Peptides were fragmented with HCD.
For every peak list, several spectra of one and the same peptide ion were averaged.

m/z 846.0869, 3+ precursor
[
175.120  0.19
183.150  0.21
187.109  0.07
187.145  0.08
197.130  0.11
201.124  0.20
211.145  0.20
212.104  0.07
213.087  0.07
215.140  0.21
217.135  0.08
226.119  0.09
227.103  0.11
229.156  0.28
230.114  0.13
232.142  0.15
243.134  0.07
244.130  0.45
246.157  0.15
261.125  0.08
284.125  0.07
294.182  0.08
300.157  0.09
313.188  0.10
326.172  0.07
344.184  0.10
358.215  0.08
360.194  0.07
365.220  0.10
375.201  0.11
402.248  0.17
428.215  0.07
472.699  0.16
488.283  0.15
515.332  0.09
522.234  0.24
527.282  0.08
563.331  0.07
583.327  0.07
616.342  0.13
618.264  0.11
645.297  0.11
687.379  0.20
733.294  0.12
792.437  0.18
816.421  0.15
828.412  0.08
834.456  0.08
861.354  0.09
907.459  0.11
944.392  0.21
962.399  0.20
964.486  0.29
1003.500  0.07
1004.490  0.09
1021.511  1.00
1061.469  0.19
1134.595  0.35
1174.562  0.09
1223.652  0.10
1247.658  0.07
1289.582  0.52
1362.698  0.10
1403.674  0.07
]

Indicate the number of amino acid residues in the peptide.
24 residues.

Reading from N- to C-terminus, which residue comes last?
Arginine, R.

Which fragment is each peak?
[(175.120, "y1+"), (232.142, "y2+"), (402.248, "y4+"), (515.332, "y5+"), (792.437, "y7+"), (907.459, "y8+"), (964.486, "y9+"), (1021.511, "y10+"), (1134.595, "y11+"), (1247.658, "y12+"), (1362.698, "y13+"), (618.264, "b5+"), (733.294, "b6+"), (861.354, "b8+"), (962.399, "b9+"), (1061.469, "b10+"), (1174.562, "b11+"), (1289.582, "b12+"), (645.297, "b12++"), (1003.500, "y10-H2O+"), (1004.490, "y10-NH3+"), (944.392, "b9-H2O+"), (472.699, "b9-H2O++"), (522.234, "b10-H2O++"), (201.124, "internal TV"), (212.104, "internal GAT-H2O"), (230.114, "internal GAT")]

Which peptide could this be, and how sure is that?
RNTMDN(+0.98)GATVLDILGGDNYLGLGR
Confidence: 0.95